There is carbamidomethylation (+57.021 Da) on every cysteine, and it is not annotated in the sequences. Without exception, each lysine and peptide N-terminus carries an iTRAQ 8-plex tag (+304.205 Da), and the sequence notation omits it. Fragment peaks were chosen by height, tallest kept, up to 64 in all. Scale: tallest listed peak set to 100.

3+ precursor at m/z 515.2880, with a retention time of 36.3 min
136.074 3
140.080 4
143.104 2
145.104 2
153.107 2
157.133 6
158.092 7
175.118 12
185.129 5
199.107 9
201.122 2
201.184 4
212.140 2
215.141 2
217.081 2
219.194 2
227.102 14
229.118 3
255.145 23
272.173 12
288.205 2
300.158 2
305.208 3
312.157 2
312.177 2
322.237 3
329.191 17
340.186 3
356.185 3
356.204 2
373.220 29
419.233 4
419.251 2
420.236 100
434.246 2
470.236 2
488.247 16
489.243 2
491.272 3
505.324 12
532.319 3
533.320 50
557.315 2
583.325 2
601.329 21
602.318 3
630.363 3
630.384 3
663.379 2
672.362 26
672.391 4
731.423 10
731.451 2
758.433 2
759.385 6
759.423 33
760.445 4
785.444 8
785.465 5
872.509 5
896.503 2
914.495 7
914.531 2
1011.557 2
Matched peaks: int(LA-CO) = 157.133 | y1-NH3 = 158.092 | y1 = 175.118 | int(LA) = 185.129 | int(TP) = 199.107 | int(LD-CO) = 201.122 | int(DT) = 217.081 | int(PE) = 227.102 | int(LD) = 229.118 | y2-NH3 = 255.145 | y2 = 272.173 | int(ALD) = 300.158 | int(LPE) = 340.186 | y3 = 373.220 | b1 = 420.236 | y4-H2O = 470.236 | y4 = 488.247 | a2 = 505.324 | b2 = 533.320 | y5-H2O = 583.325 | y5 = 601.329 | b3 = 630.384 | y6 = 672.362 | a4 = 731.423 | b4 = 759.423 | y7 = 785.444 | b5 = 872.509 | y8 = 914.495 | y9 = 1011.557
Ranking:
1) DLPELALDTPR - 99%
Calculated mass: 1542.8560 Da
Mass error: -9.0 ppm
Taxon: Felis catus
Measured neutral mass: 1542.842 Da

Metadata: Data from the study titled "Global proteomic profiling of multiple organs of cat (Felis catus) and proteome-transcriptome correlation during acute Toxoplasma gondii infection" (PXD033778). Biological source: Felis catus. Recorded for this sample: time: 7 days post-infection. The peptides result from digestion with trypsin. Recorded on TripleTOF 5600.